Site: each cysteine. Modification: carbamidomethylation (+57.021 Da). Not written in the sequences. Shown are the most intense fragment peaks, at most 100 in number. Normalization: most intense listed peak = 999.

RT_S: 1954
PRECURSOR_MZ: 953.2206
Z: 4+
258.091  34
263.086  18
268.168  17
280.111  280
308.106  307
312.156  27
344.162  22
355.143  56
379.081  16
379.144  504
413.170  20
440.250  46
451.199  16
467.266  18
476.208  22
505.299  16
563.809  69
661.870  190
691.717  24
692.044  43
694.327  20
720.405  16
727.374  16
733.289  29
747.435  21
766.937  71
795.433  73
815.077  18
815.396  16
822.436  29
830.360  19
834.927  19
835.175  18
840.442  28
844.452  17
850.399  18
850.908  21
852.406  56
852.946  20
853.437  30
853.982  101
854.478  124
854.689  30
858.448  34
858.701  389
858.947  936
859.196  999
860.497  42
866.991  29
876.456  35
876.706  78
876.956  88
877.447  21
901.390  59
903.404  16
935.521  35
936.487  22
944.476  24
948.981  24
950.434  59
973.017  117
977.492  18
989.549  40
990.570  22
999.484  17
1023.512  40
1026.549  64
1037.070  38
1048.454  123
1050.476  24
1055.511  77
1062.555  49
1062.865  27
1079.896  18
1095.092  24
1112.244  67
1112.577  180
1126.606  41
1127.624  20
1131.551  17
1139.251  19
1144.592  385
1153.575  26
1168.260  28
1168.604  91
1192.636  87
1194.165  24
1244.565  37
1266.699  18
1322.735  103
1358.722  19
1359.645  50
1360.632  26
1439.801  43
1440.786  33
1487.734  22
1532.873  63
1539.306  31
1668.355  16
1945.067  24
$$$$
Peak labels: a2 at 280.111, b2 at 308.106, int. PVD at 312.156, int. PPC at 355.143, b3 at 379.144, int. PDAE at 413.170, int. PVDK at 440.250, y5 at 505.299, y10++ at 563.809, y12++ at 661.870, y19+++ at 691.717, b6 at 733.289, y7 at 747.435, y14++ at 766.937, y22+++ at 795.433, y23+++ at 844.452, y16-NH3++ at 858.448, y8 at 860.497, y16++ at 866.991, prec-NH3++++ at 948.981, y18++ at 973.017, y9 at 989.549, y28+++ at 1026.549, y19++ at 1037.070, y29+++ at 1079.896, y30+++ at 1112.244, y30+++ isotope at 1112.577, y10 at 1126.606, b30+++ at 1131.551, y31+++ at 1144.592, y32+++ at 1168.260, y32+++ isotope at 1168.604, y22++ at 1192.636, b22++ at 1244.565, y12 at 1322.735, y25++ at 1358.722, y14 at 1532.873, y28++ at 1539.306, y18 at 1945.067
Top candidate: CFAPPCPTYNAFPVDKPDAEPIPVHELELSAVTK
Reliability: 99%
Elemental formula: C173H261N41O52S2; Calculated mass: 3808.8481 Da; Mass error: +1.4 ppm; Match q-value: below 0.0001; Protein match: Lipoprotein (MXAN_0235, Q1DFQ7); Stretches of unproven order: C1-F2, P7-Y9, N10-A11, P13-D15, P17-D18, A19-E20, P21-I22, P23-V24, E28-L29, A31-K34

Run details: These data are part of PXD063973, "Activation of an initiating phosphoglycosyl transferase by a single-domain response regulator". Source species: Myxococcus xanthus DK 1622. Conditions of this sample: strain: DK1622 background; material: cells. The peptides come from proteins digested with trypsin. Instrument used: Orbitrap Exploris 480. Fragmentation used: HCD.